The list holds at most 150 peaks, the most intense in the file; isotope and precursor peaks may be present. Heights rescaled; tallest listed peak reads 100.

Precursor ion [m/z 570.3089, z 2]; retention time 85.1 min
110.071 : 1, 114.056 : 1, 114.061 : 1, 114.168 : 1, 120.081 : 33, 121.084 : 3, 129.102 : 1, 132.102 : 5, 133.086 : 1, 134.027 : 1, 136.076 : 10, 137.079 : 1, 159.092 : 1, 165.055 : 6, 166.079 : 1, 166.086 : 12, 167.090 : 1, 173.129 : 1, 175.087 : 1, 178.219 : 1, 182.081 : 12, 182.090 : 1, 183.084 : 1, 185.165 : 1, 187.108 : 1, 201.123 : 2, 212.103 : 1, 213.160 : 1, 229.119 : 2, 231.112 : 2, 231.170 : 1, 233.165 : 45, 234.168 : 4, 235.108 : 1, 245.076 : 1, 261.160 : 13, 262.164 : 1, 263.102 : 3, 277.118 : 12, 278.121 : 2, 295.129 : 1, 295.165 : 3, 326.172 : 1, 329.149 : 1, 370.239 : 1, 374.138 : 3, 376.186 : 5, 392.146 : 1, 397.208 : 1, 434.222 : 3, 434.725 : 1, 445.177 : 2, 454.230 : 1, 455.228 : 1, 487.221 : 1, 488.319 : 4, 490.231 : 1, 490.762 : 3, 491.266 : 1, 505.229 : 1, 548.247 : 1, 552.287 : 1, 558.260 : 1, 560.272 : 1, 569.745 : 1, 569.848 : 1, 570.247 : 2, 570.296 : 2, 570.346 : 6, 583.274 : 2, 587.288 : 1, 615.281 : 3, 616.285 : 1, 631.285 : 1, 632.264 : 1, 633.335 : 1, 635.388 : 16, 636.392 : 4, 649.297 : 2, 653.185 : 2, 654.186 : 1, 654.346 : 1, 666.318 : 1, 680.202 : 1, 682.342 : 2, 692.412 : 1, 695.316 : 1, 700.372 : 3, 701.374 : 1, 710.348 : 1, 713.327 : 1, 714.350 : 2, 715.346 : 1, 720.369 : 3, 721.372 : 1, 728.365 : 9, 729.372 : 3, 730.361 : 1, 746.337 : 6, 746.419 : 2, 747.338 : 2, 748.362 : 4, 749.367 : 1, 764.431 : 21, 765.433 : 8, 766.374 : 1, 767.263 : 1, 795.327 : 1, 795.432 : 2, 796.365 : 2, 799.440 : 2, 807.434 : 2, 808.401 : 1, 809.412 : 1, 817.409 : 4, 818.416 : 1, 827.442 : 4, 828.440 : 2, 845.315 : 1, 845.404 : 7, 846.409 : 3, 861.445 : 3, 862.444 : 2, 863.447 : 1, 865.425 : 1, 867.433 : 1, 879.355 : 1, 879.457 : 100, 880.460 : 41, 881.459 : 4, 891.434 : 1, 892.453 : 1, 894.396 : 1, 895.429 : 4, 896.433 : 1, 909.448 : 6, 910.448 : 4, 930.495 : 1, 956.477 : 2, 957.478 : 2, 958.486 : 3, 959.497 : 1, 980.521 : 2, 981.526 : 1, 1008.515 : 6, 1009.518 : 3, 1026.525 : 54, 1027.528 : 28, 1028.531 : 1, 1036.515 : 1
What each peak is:
132.102	y1 +L
231.170	y2 +V
488.319	y4 +RT
635.388	y5 +F
764.431	y6 +E
879.457	y7 +D
1026.525	y8 +F
261.160	b2 +IF
376.186	b3 +D
505.229	b4 +E
808.401	b6 +FR
909.448	b7 +T
455.228	b7 2+
1008.515	b8 +V
213.160	y2-H2O
746.419	y6-H2O
861.445	y7-H2O
487.221	b4-H2O
891.434	b7-H2O
233.165	a2
980.521	a8
173.129	TV-CO internal
201.123	TV internal
235.108	FD-CO internal
245.076	DE internal
263.102	FD internal
277.118	EF internal
374.138	FDE-H2O internal
392.146	FDE internal
548.247	DEFR internal
120.081	immonium F
121.084	immonium F isotope
234.168	a2 isotope
262.164	b2 isotope
278.121	EF internal isotope
636.392	y5 isotope
765.433	y6 isotope
862.444	y7-H2O isotope
863.447	y7-H2O 2nd isotope
880.460	y7 isotope
881.459	y7 2nd isotope
910.448	b7 isotope
981.526	a8 isotope
1009.518	b8 isotope
1027.528	y8 isotope
1028.531	y8 2nd isotope
Proposed peptide: IFDEFRTVL
Conf.: confident
Molecular formula: C54H82N12O15
Calculated monoisotopic mass: 1138.6023 Da
Error: +0.9 ppm
Intensity explained: 69%
Cleavages seen: 8 of 8
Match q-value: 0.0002

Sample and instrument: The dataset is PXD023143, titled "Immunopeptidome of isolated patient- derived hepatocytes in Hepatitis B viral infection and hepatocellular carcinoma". Source species: Homo sapiens. Recorded for this sample: extract: HLA-I bound peptides (immunoprecipitation). The workflow contained no protease digestion step. The peptide ions were fragmented by HCD; the mass spectrometer was Orbitrap Fusion Lumos.